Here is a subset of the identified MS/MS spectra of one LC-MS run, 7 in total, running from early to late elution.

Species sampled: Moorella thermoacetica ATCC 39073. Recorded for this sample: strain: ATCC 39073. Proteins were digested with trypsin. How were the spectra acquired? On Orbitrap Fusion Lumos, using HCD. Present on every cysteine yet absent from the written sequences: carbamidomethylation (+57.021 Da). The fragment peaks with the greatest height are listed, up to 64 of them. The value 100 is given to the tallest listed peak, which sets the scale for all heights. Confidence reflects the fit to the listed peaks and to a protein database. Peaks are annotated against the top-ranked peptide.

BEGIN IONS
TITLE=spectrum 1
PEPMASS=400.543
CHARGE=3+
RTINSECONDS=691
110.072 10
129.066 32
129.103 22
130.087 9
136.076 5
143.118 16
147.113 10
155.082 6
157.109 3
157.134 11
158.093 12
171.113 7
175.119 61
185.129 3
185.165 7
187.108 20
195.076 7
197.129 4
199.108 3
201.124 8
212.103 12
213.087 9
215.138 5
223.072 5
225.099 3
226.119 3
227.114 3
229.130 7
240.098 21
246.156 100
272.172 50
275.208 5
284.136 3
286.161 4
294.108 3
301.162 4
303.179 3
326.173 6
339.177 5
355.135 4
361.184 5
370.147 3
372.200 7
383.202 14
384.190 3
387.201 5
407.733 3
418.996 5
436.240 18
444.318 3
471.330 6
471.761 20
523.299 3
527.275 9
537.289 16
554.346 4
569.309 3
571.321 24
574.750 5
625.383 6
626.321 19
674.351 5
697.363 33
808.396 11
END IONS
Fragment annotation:
ion	m/z
y1	175.119
y2	246.156
y3	361.184
y5	571.321
y5 2+	286.161
y7 2+	407.733
y8 2+	436.240
y9 2+	471.761
y1-H2O	157.109
y1-NH3	158.093
y2-NH3	229.130
y10-NH3 2+	527.275
b2-H2O	240.098
internal GSR	301.162
internal PLD	326.173
internal AGSR	372.200
Candidates:
- EQAGSRPLDAR (prob. 99%)

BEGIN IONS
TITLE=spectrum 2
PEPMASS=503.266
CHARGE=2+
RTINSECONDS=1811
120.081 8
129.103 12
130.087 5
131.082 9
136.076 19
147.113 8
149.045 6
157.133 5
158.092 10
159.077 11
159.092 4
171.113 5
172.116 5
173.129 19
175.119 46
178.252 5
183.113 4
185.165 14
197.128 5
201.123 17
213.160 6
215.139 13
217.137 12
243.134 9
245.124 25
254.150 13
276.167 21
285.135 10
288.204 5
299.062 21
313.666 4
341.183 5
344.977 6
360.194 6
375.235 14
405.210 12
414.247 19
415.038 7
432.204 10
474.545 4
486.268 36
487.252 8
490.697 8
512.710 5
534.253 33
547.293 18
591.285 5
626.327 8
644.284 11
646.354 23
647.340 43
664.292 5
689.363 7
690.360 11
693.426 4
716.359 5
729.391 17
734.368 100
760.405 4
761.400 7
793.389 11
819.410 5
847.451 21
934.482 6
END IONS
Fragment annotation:
ion	m/z
y1	175.119
y2	276.167
y3	405.210
y4	534.253
y5	647.340
y6	734.368
y7	847.451
y8	934.482
b2	159.077
y1-NH3	158.092
y6-H2O	716.359
b3-H2O	254.150
b4-H2O	341.183
a2	131.082
Candidates:
- ASLSLEETR (prob. 99%)

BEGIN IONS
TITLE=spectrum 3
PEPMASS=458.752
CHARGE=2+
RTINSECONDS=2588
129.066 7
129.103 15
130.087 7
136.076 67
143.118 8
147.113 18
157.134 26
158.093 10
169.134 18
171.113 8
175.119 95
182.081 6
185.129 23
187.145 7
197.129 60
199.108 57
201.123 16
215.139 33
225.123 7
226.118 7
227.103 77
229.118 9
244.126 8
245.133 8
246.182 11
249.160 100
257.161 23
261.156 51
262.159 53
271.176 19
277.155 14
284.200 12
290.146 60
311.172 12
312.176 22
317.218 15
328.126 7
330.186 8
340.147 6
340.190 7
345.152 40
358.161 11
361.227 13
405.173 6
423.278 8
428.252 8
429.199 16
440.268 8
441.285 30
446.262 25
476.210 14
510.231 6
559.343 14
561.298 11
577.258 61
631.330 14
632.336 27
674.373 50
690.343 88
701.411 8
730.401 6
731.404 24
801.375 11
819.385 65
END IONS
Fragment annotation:
ion	m/z
y1	147.113
y2	246.182
y3	317.218
y4	446.262
y5	559.343
y6	674.373
b3	358.161
y1-H2O	129.103
y1-NH3	130.087
y4-H2O	428.252
b2-H2O	225.123
b3-H2O	340.147
a2	215.139
Candidates:
- EIDLEAVK (prob. 90%)

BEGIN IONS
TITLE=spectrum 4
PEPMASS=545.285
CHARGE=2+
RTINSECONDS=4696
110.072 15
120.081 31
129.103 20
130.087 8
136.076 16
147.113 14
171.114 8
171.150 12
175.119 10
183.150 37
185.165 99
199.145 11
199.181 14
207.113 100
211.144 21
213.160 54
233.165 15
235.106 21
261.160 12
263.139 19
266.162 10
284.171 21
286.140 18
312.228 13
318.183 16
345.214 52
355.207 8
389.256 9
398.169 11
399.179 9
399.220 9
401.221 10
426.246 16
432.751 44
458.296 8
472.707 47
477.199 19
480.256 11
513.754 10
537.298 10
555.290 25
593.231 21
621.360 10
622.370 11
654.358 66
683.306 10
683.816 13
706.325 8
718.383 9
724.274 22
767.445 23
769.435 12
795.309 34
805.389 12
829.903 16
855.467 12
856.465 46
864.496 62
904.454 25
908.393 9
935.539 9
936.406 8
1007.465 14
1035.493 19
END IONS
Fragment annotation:
ion	m/z
y1	147.113
y3	345.214
y4	458.296
y5	621.360
y7	855.467
b2	235.106
y1-H2O	129.103
y1-NH3	130.087
a2	207.113
F immonium	120.081
Y immonium	136.076
Candidates:
- SFSFYLPTK (prob. 99%)

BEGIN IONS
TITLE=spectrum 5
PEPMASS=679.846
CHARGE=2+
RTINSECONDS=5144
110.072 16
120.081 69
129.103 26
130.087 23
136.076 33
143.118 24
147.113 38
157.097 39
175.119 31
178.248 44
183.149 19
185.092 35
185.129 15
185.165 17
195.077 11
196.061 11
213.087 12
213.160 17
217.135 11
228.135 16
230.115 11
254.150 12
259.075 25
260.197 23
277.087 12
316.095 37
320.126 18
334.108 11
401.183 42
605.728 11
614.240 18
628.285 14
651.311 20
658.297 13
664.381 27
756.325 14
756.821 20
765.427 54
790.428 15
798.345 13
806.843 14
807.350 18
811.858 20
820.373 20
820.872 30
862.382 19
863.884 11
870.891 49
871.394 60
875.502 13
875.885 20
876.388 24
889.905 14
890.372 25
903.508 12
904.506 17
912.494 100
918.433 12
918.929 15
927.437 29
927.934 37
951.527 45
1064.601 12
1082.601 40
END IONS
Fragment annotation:
ion	m/z
y1	175.119
y6	664.381
y7	765.427
y8	912.494
y10	1082.601
b2	277.087
b3	334.108
y10-H2O	1064.601
b2-CH4SO	213.087
b2-H2O	259.075
b3-H2O	316.095
F immonium	120.081
Candidates:
- EM[Oxidation]GIFTSAFLAR (prob. 99%)

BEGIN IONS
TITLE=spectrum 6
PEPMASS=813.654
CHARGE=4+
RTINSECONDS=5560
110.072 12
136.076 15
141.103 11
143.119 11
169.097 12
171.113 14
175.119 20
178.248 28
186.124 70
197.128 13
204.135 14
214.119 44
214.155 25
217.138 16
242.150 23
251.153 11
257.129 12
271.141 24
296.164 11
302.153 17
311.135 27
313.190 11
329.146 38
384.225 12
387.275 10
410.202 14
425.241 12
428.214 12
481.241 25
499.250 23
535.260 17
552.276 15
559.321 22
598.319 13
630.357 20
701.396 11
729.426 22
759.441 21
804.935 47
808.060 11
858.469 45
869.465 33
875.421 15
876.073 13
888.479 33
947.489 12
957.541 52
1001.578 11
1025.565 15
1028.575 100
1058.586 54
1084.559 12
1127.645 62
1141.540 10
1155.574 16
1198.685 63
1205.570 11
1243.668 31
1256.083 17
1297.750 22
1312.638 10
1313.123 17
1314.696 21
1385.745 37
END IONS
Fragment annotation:
ion	m/z
y2	204.135
y5	535.260
y9	947.489
y10	1084.559
y11	1155.574
y21 2+	1141.540
y23 2+	1205.570
y24 2+	1256.083
y25 2+	1312.638
y25 3+	875.421
b2	214.119
b3	271.141
b4	384.225
a2	186.124
H immonium	110.072
Candidates:
- NVGLMILTGAAAHCEHGNHIAHALVEMAEGK (prob. 90%)
Probably co-isolated: EAQVAVAVEVAGDVIR [z=2] - y1 175.119, b3 329.146, y3 387.275, b4 428.214, b5 499.250, y5 559.321, b6 598.319, y6 630.357, y7 729.426, y8 858.469, y9 957.541, y10 1028.575, y11 1127.645, y12 1198.685, y13 1297.750

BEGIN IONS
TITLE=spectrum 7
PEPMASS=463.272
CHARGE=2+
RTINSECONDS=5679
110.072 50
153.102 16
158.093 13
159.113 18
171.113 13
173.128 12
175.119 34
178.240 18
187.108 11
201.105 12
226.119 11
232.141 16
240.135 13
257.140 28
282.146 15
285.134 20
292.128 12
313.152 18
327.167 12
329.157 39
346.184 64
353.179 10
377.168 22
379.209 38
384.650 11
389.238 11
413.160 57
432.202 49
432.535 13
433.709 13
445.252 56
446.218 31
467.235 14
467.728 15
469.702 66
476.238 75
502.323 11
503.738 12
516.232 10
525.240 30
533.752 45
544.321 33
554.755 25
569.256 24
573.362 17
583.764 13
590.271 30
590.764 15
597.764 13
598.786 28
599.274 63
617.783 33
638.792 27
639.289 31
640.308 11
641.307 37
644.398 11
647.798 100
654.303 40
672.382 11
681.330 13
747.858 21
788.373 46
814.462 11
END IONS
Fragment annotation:
ion	m/z
y3	389.238
y4	502.323
y5	573.362
y6	644.398
b3	282.146
b4	353.179
Candidates:
- [Gln->pyro-Glu]-QGLAAILEK (prob. 90%)